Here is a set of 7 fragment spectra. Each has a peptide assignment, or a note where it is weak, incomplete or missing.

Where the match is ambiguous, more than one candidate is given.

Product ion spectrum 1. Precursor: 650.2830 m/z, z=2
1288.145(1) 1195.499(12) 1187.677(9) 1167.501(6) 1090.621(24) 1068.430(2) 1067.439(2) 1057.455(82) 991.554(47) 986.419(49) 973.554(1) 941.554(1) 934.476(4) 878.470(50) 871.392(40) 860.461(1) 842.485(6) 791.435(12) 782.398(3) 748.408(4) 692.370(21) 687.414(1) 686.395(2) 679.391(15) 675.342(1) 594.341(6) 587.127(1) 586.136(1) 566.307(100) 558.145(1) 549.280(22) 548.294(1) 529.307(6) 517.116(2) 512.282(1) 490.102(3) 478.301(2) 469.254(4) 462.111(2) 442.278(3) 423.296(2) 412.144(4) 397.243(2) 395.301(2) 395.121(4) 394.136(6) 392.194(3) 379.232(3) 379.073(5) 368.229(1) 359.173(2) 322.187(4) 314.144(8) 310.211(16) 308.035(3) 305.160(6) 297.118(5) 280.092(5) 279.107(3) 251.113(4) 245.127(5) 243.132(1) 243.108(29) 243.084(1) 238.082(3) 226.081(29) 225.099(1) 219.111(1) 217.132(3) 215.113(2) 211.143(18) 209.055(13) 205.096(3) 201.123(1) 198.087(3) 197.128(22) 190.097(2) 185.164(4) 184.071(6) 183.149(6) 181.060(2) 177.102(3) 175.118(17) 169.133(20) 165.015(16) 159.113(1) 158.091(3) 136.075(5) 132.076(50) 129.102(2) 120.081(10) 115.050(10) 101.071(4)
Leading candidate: unassigned

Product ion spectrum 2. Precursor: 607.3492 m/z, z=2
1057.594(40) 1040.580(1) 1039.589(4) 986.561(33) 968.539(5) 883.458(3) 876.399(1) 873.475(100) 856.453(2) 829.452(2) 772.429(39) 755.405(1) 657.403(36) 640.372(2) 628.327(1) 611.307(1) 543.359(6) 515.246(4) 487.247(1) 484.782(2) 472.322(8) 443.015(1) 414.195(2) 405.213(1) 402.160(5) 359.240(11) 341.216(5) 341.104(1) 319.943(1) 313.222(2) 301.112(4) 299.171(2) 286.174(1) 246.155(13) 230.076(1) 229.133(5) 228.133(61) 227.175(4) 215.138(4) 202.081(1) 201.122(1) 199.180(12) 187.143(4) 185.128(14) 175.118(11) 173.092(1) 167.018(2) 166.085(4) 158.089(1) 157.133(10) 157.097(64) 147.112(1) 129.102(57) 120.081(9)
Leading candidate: none found

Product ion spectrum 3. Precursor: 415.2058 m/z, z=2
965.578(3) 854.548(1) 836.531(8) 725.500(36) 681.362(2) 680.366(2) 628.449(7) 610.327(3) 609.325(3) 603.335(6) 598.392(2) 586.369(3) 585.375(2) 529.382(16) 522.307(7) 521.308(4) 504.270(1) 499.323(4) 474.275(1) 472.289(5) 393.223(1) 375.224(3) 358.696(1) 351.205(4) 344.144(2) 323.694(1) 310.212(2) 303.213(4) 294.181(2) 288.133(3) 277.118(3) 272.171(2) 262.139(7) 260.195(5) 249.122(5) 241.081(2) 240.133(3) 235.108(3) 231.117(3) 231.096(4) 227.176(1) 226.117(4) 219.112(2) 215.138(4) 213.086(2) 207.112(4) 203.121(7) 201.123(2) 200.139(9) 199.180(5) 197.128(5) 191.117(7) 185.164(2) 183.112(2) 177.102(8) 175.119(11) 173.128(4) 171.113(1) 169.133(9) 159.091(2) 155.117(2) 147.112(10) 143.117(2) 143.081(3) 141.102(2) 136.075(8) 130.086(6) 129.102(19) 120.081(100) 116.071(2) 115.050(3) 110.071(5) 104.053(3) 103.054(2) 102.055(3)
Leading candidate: no peptide assigned

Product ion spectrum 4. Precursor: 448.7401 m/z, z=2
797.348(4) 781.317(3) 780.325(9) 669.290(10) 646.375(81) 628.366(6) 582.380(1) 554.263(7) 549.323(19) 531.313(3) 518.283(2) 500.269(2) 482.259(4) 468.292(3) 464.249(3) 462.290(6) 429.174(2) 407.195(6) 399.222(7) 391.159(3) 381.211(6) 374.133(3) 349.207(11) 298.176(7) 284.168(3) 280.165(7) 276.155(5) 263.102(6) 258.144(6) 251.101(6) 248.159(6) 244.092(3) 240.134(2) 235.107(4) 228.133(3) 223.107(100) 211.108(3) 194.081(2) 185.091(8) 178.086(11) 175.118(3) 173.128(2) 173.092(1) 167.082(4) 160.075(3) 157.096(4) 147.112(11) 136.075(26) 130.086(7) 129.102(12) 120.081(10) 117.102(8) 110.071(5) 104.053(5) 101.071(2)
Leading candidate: SYPSLTTK (95%)
Modifications: none
Calculated mass: 895.4651 Da
Share of listed intensity explained: 69%
Peak labels:
129.102 → y1-H2O
130.086 → y1-NH3
136.075 → imm. Y
147.112 → y1
157.096 → int PS-CO
167.082 → int PS-H2O
185.091 → int PS
223.107 → a2
248.159 → y2
251.101 → b2
280.165 → int PSL-H2O
298.176 → int PSL
349.207 → y3
399.222 → int PSLT
462.290 → y4
500.269 → int PSLTT
531.313 → y5-H2O
549.323 → y5
628.366 → y6-H2O
646.375 → y6

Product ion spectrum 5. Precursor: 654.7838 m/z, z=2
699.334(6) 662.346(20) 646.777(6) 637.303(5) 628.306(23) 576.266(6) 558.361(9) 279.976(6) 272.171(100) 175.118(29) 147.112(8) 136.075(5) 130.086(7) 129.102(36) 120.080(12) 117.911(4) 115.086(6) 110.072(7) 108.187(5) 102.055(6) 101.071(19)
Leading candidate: not identified

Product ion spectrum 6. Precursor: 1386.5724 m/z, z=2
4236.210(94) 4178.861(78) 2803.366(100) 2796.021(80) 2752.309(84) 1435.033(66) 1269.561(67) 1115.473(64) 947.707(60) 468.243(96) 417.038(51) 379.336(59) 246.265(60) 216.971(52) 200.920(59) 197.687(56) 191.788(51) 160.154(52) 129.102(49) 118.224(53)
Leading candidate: none found

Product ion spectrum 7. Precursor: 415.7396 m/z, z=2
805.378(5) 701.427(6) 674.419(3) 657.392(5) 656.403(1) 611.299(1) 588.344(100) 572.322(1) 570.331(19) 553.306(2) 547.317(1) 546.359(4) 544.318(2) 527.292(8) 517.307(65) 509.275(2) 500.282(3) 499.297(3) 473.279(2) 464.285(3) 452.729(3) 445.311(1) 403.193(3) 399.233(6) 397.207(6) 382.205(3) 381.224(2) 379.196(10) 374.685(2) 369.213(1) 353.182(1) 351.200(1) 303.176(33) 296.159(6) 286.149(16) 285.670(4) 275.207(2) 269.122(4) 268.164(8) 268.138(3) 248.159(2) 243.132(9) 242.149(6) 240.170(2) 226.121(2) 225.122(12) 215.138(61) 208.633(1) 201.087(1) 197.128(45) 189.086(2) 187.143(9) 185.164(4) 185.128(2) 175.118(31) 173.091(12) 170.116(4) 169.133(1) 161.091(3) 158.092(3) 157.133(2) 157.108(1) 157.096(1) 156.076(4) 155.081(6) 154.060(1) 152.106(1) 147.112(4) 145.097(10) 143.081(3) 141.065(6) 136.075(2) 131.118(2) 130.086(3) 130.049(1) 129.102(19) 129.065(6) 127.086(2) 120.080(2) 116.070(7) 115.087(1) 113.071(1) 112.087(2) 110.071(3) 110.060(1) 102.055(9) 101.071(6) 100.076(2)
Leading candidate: ELATLQR (90%)
Modifications: none
Calculated mass: 829.4658 Da
Share of listed intensity explained: 65%
Peak labels:
101.071 → imm. Q
102.055 → a1
112.087 → imm. R-NH3
145.097 → int AT-CO
155.081 → int AT-H2O
157.108 → y1-H2O
157.133 → int LA-CO
158.092 → y1-NH3
173.091 → int AT
175.118 → y1
185.128 → int LA
215.138 → a2
225.122 → b2-H2O
242.149 → int LQ
243.132 → b2
285.670 → y5-H2O^2+
286.149 → y2-NH3
296.159 → b3-H2O
303.176 → y2
397.207 → b4-H2O
399.233 → y3-NH3
499.297 → y4-H2O
500.282 → y4-NH3
517.307 → y4
570.331 → y5-H2O
588.344 → y5
701.427 → y6

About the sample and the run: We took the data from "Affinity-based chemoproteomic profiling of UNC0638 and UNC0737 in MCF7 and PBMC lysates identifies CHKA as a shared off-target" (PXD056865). The sample was sourced from Homo sapiens. Affinity-based chemoproteomics was used to find protein targets of the G9a/GLP inhibitor UNC0638 and its inactive control UNC0737. A biotinylated UNC0638 analogue on streptavidin beads enriched binders from MCF7 or PBMC lysates pre-incubated with DMSO, UNC0638 or UNC0737 as competitors. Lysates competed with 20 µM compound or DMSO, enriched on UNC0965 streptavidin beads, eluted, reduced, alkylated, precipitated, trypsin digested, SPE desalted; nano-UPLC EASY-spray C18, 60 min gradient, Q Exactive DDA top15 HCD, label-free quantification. For digestion, trypsin was used. Which instrument? Q Exactive. The peak lists were processed by MaxQuant, which moves fragments of known charge to their 1+ m/z.